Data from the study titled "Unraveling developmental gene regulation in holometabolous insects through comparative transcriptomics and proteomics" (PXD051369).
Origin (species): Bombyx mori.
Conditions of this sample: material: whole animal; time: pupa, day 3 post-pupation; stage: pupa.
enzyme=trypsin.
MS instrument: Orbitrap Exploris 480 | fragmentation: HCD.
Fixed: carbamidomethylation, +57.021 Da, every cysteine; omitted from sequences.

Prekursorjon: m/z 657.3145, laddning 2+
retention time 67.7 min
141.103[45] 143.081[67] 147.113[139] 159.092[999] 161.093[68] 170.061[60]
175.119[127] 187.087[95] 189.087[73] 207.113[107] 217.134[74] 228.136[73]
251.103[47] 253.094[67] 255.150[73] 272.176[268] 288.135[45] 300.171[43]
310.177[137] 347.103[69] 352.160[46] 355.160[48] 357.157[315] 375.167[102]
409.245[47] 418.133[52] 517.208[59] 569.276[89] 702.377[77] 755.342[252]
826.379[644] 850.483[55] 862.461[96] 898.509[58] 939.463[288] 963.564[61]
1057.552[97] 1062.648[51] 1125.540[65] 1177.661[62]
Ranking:
1. STWIAGECVYK, confident
PTMs: only the fixed ones | Formula: C59H88N14O18S | Precursor mass error: +1.7 ppm | Matched intensity: 70% | Bonds covered: 8 of 10 | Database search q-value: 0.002 | Source protein: N-acetylglucosamine-6-phosphate deacetylase (A0A8R2AIC6) | Protein positions: 385-395 | Peptide ends: one end was not made by the enzyme
Peaks accounted for: imm W (159.09), y7 (826.38), b3-H2O (357.16), y8 (939.46), int WI-CO (272.18), y6 (755.34), y1 (147.11), y2 (310.18), b3 (375.17), y4 (569.28), b2 (189.09), int GEC (347.10), a2 (161.09), y9 (1125.54), y3 (409.25), int TW (288.14), int WI (300.17)